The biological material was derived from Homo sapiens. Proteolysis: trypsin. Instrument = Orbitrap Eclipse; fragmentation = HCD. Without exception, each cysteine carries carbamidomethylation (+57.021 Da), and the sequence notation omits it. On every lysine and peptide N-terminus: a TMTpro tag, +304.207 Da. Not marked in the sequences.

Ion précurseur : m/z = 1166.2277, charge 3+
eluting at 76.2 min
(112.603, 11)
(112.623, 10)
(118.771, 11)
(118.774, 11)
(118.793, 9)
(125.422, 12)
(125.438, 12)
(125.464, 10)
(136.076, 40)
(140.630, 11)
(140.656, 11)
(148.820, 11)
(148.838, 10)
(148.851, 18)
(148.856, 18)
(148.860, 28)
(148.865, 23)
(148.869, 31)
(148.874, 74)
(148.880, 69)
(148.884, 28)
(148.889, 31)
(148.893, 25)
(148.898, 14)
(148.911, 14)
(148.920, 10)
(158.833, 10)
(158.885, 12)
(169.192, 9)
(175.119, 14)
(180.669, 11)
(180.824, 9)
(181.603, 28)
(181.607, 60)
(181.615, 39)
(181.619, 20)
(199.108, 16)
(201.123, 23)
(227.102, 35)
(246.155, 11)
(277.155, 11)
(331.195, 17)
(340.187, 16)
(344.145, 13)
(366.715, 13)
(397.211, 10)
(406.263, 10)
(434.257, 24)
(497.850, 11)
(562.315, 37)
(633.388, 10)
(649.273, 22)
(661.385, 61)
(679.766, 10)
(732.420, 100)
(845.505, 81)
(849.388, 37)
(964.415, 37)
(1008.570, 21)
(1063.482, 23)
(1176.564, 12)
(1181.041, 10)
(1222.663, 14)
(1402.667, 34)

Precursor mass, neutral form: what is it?
That works out to 3495.661 Da: (m/z − 1.00728) × 3.

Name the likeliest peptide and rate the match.
  EQVALYVDLDDVAEDDPELVDSICENAR (near certain, 99%)

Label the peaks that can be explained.
136.076: imm Y | 175.119: y1 | 246.155: y2 | 340.187: int(PEL) | 344.145: int(DLD) | 406.263: a1 | 434.257: b1 | 562.315: b2 | 633.388: a3 | 649.273: y5 | 661.385: b3 | 732.420: b4 | 845.505: b5 | 849.388: y7 | 964.415: y8 | 1008.570: b6 | 1063.482: y9 | 1176.564: y10 | 1222.663: b8 | 1402.667: y12

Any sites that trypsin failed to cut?
It has none.

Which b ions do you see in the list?
b1, b2, b3, b4, b5, b6 and b8.